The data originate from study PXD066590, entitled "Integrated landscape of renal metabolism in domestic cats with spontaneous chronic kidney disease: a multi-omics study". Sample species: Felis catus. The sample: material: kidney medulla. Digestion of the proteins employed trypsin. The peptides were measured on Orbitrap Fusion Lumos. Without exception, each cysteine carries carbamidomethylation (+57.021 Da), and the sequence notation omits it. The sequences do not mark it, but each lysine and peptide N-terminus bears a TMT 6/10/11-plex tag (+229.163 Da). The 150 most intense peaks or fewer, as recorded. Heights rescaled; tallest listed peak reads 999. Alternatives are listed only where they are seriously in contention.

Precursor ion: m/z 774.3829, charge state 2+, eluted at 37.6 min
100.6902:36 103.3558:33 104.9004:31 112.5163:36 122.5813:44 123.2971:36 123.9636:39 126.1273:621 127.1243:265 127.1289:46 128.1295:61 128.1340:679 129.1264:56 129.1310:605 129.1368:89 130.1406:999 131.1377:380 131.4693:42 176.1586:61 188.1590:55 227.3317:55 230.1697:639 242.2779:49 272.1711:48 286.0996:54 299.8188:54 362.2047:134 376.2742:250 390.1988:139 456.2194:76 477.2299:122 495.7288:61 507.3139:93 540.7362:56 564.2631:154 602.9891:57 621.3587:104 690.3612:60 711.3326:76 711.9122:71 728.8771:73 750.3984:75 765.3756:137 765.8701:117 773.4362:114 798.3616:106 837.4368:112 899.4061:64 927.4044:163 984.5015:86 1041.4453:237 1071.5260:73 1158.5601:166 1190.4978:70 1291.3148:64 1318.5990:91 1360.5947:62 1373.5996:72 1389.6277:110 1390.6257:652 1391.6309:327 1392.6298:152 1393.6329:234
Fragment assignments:
| m/z | ion |
|---|---|
| 376.2742 | y1 |
| 507.3139 | y2 |
| 621.3587 | y3 |
| 750.3984 | y4 |
| 837.4368 | y5 |
| 984.5015 | y6 |
| 1071.5260 | y7 |
| 1158.5601 | y8 |
| 390.1988 | b1 |
| 477.2299 | b2 |
| 564.2631 | b3 |
| 711.3326 | b4 |
| 798.3616 | b5 |
| 927.4044 | b6 |
| 1041.4453 | b7 |
| 362.2047 | a1 |
| 899.4061 | a6 |
| 765.3756 | prec-H2O++ |
| 230.1697 | whole tag |
| 126.1273 | tag reporter |
| 127.1243 | tag reporter |
| 127.1289 | tag reporter |
| 128.1295 | tag reporter |
| 128.1340 | tag reporter |
| 129.1264 | tag reporter |
| 129.1310 | tag reporter |
| 129.1368 | tag reporter |
| 130.1406 | tag reporter |
| 131.1377 | tag reporter |
Assignment: CSSFSENMK (firm, 99%)
Calculated mass: 1546.7525 Da
Precursor error: -0.8 ppm
Intensity explained: 68%
Cleavages seen: 8 of 8
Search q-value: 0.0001
From protein: Serotransferrin (TF, A0ABI7XZV6)
Protein's organism: Felis catus
Order not fixed by the main ion series: none